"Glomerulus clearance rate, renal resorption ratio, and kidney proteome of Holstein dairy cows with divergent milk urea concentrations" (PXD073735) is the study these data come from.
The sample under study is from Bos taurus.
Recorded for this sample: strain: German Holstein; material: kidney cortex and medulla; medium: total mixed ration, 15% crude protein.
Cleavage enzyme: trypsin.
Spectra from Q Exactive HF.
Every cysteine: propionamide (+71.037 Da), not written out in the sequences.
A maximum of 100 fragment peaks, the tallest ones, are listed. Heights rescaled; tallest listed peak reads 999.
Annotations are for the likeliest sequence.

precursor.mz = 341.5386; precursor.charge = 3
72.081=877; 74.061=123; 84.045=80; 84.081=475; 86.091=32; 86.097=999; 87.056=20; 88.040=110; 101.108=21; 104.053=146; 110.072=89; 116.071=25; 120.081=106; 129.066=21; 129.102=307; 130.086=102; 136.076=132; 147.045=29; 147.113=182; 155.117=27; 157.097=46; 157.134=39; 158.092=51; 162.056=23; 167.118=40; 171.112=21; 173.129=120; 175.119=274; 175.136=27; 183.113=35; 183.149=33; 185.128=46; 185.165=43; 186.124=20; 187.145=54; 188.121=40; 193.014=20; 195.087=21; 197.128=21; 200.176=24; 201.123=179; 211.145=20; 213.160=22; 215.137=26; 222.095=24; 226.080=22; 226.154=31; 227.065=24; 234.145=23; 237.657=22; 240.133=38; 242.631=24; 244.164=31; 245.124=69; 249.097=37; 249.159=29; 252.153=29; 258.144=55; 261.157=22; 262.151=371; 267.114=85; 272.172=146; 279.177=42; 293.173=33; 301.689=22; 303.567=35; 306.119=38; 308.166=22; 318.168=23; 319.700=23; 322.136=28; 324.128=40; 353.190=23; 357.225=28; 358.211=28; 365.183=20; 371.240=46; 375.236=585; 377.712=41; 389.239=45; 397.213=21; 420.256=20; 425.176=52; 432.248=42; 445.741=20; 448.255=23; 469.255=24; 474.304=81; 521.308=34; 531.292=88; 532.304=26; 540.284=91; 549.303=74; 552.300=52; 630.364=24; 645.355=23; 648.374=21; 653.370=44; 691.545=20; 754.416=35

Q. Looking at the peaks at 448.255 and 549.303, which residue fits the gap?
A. Peak-to-peak difference 101.048; matches threonine (T), residue mass 101.048.

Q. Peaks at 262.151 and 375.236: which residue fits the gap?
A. Observed difference: 113.085. Matching residue: leucine or isoleucine (L/I). Residue mass: 113.084.

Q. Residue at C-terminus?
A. Arginine [R].

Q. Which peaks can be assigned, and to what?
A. y1+ +R (175.119); y2+ +S (262.151); y3+ +L (375.236); y3++ (188.121); y4+ +V (474.304); y4++ (237.657); b4+ (448.255); b5+ +T (549.303); b6+ +V (648.374); y1-NH3+ (158.092); y2-NH3+ (245.124); y3-H2O+ (357.225); y3-NH3+ (358.211); y5-H2O++ (279.177); b2-NH3+ (211.145); b5-H2O+ (531.292); b6-H2O+ (630.364); a1+ (101.108); a2+ (200.176); a5+ (521.308); internal-TV-CO (173.129); internal-TV-H2O (183.113); internal-VL-CO (185.165); internal-TV (201.123); internal-VL (213.160); internal-GTV-H2O (240.133); internal-GTV (258.144); V immonium (72.081); T immonium (74.061); K-NH3 immonium (84.081); L/I immonium (86.097); Y immonium (136.076)

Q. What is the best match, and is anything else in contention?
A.
1) KVYGTVLSR (0.99)

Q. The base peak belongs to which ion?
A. For m/z 86.097, the assignment is L/I immonium: the immonium ion of leucine or isoleucine.

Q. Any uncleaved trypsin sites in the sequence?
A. Missed cleavage count: 1; located after K1.